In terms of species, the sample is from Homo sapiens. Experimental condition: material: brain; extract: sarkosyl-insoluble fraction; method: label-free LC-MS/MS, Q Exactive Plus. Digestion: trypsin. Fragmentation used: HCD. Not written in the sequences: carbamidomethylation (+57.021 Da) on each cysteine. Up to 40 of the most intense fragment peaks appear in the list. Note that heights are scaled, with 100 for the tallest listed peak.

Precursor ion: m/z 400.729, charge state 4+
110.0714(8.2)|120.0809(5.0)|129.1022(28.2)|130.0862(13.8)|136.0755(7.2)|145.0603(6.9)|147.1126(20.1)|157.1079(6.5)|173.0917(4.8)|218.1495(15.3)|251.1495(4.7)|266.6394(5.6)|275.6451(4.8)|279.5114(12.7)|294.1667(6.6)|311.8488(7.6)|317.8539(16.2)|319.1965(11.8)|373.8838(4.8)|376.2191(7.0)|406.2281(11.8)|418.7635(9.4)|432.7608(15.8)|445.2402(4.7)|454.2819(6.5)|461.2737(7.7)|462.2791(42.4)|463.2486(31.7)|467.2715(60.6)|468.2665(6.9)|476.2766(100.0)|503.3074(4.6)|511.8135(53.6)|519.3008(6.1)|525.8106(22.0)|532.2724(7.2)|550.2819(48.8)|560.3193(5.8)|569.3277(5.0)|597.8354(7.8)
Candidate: RHLSRTISVSGSTAK
Confidence: 99%
PTMs: none
Molecular formula: C66H118N24O22
Calculated monoisotopic mass: 1598.8853 Da
Intensity explained: 72%
Cleavages seen: 10 of 14
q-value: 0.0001
Protein: DmX-like protein 2 (DMXL2, Q8TDJ6)
Residues: 1393-1407
Observed mass: 1598.887 Da
Order not shown by the fragments: R1-H2, L3-T6
Peaks accounted for: H immonium (110.0714), y(1)-H2O+ (129.1022), y(1)-NH3+ (130.0862), int SG (145.0603), y(1)+ (147.1126), int TA (173.0917), y(2)+ (218.1495), b(6)+++ (251.1495), y(6)-H2O++ (266.6394), y(6)++ (275.6451), b(2)+ (294.1667), b(8)+++ (317.8539), y(3)+ (319.1965), b(6)++ (376.2191), y(4)+ (406.2281), b(7)++ (432.7608), y(5)-H2O+ (445.2402), y(5)+ (463.2486), b(8)-H2O++ (467.2715), b(8)++ (476.2766), b(9)++ (525.8106), y(6)-H2O+ (532.2724), y(6)+ (550.2819), b(10)-H2O++ (560.3193), b(10)++ (569.3277), b(11)++ (597.8354)